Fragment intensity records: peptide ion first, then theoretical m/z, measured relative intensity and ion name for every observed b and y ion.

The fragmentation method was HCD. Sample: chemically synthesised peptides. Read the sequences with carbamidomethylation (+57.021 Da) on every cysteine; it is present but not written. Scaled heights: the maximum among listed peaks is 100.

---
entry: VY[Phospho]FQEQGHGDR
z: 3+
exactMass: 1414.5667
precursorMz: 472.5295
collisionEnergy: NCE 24
masses: [175.119, 242.617, 271.128, 335.157, 343.105, 347.167, 399.678, 463.707, 484.226, 490.174, 535.211, 537.242, 541.248, 618.232, 621.235, 658.756, 669.306, 747.275, 798.349]
heights: [6, 10, 7, 6, 40, 12, 9, 14, 8, 7, 5, 100, 21, 8, 3, 86, 8, 7, 12]
annotation: ["y1", "y4++", "y5++", "y6++", "b2", "y3", "y7++", "y8++", "y4", "b3", "b8++", "y9++", "y5", "b4", "b10++", "y10++", "y6", "b5", "y7"]

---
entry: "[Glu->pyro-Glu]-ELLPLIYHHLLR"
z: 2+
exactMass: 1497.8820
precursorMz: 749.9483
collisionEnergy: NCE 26
masses: [175.119, 288.203, 338.207, 401.287, 419.738, 435.260, 476.280, 532.822, 538.346, 548.344, 581.348, 637.890, 661.428, 675.405, 838.468, 951.552, 961.551, 1064.636, 1098.609, 1161.689, 1211.693, 1324.778]
heights: [7, 4, 4, 5, 2, 14, 6, 2, 14, 18, 100, 8, 8, 19, 38, 14, 3, 5, 2, 12, 2, 2]
annotation: ["y1", "y2", "b3", "y3", "y6++", "b4", "y7++", "y8++", "y4", "b5", "y9++", "y10++", "b6", "y5", "y6", "y7", "b8", "y8", "b9", "y9", "b10", "b11"]

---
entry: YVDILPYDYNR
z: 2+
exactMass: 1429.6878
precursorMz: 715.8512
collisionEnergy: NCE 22
masses: [263.139, 378.166, 414.188, 452.225, 470.730, 491.250, 567.252, 604.334, 730.315, 827.368, 940.452, 1053.536, 1168.563]
heights: [11, 21, 2, 2, 2, 29, 1, 26, 2, 100, 25, 4, 16]
annotation: ["b2", "b3", "y6++", "y3", "y7++", "b4", "y4", "b5", "y5", "y6", "y7", "y8", "y9"]

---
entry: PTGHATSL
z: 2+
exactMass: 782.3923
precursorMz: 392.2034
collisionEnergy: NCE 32
masses: [110.071, 132.102, 197.098, 199.108, 219.134, 232.616, 256.129, 283.140, 326.656, 391.219, 393.188, 464.225, 528.278, 565.273, 585.299, 652.305, 686.347]
heights: [56, 86, 42, 13, 79, 42, 4, 32, 8, 3, 100, 46, 8, 12, 7, 12, 16]
annotation: ["immonium H", "y1", "b4++", "b2", "y2", "b5++", "b3", "b6++", "b7++", "y4", "b4", "b5", "y5", "b6", "y6", "b7", "y7"]

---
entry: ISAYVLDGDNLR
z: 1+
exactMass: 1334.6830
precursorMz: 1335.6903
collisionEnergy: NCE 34
masses: [175.119, 201.123, 272.160, 288.203, 402.246, 435.224, 517.273, 534.292, 574.294, 689.321, 802.405, 901.474, 1064.537, 1135.574]
heights: [20, 1, 4, 5, 51, 6, 2, 6, 100, 4, 2, 2, 2, 2]
annotation: ["y1", "b2", "b3", "y2", "y3", "b4", "y4", "b5", "y5", "y6", "y7", "y8", "y9", "y10"]

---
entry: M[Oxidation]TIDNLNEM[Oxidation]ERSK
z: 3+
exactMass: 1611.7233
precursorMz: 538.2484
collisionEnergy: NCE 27
masses: [147.113, 234.145, 249.090, 333.666, 362.174, 390.246, 398.187, 455.208, 511.750, 519.289, 568.772, 591.244, 626.285, 666.324, 682.827, 704.328, 733.351, 795.367, 909.409]
heights: [15, 2, 14, 3, 4, 2, 4, 10, 11, 4, 26, 6, 100, 5, 81, 4, 30, 7, 8]
annotation: ["y1", "y2", "b2", "y5++", "b3", "y3", "y6++", "y7++", "y8++", "y4", "y9++", "b5", "y10++", "y5", "y11++", "b6", "y12++", "y6", "y7"]

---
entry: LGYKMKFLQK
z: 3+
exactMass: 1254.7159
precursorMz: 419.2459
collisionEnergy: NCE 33
masses: [147.113, 171.113, 268.166, 275.171, 334.176, 388.255, 397.733, 434.741, 461.781, 491.283, 535.324, 543.312, 555.312, 571.823, 593.312, 663.419, 721.407, 794.459, 868.475, 922.554]
heights: [77, 17, 4, 35, 3, 55, 5, 8, 62, 2, 69, 24, 2, 100, 10, 55, 2, 99, 17, 33]
annotation: ["y1", "b2", "y4++", "y2", "b3", "y3", "y6++", "b7++", "y7++", "b8++", "y4", "y8++", "b9++", "y9++", "b5", "y5", "b6", "y6", "b7", "y7"]